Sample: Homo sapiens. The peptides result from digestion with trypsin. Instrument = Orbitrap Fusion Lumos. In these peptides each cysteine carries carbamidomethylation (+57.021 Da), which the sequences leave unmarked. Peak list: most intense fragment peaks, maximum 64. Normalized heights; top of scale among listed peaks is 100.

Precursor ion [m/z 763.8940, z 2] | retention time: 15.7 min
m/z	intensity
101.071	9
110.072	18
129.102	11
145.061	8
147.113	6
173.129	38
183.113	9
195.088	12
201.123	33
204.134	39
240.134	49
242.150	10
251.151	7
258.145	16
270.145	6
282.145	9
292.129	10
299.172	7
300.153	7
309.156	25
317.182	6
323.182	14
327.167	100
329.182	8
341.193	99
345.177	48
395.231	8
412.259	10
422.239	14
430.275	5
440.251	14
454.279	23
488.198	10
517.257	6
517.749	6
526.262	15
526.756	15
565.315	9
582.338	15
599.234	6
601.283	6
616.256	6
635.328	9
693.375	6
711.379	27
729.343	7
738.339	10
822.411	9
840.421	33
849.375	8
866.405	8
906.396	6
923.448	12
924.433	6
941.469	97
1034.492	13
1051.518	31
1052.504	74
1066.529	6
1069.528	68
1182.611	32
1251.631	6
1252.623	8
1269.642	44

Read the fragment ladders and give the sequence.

With m/z 763.8940 and charge 2+, the precursor has a neutral mass of 1525.773 Da.

Starting from water plus a proton (19.018), the y series reads from the C-terminus:
y1 147.113: +128.095 = K
y2 204.134: +57.021 = G
y3 341.193: +137.059 = H
y4 454.279: +113.086 = L/I
y5 582.338: +128.059 = Q
y6 711.379: +129.041 = E
y7 840.421: +129.042 = E
y8 941.469: +101.048 = T
y9 1069.528: +128.059 = Q
y10 1182.611: +113.083 = L/I
y11 1269.642: +87.031 = S
Step from the final y ion to the whole peptide (MH+): 257.14 = a gap consistent with E + K, or R + T

b series read N-terminus first; origin at a proton (1.007):
b2 145.061: +144.054 = a gap consistent with G + S
b3 258.145: +113.084 = L/I
b4 345.177: +87.032 = S

Reading, N- to C-terminus: (144.054 Da)LSLQTEEQLHGK (unresolved stretches are given as masses). Read L as L or I.

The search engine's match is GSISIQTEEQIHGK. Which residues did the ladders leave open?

144.054: GS, 144.053 by calculation
Calculated mass 1525.774 Da; observed 1525.773 Da.

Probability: 0.99
Peak identities: [(147.113, "y1"), (204.134, "y2"), (341.193, "y3"), (454.279, "y4"), (582.338, "y5"), (711.379, "y6"), (840.421, "y7"), (941.469, "y8"), (1069.528, "y9"), (1182.611, "y10"), (1269.642, "y11"), (635.328, "y11^2"), (145.061, "b2"), (258.145, "b3"), (345.177, "b4"), (129.102, "y1-H2O"), (323.182, "y3-H2O"), (565.315, "y5-NH3"), (693.375, "y6-H2O"), (822.411, "y7-H2O"), (1051.518, "y9-H2O"), (1052.504, "y9-NH3"), (526.262, "y9-H2O^2"), (526.756, "y9-NH3^2"), (1251.631, "y11-H2O"), (1252.623, "y11-NH3"), (240.134, "b3-H2O"), (327.167, "b4-H2O"), (440.251, "b5-H2O"), (317.182, "a4"), (173.129, "SI-CO internal"), (183.113, "SI-H2O internal"), (195.088, "HG internal"), (201.123, "SI internal"), (242.150, "IQ internal"), (251.151, "IH internal"), (329.182, "SIQ internal"), (488.198, "QTEE internal"), (101.071, "imm Q"), (110.072, "imm H")]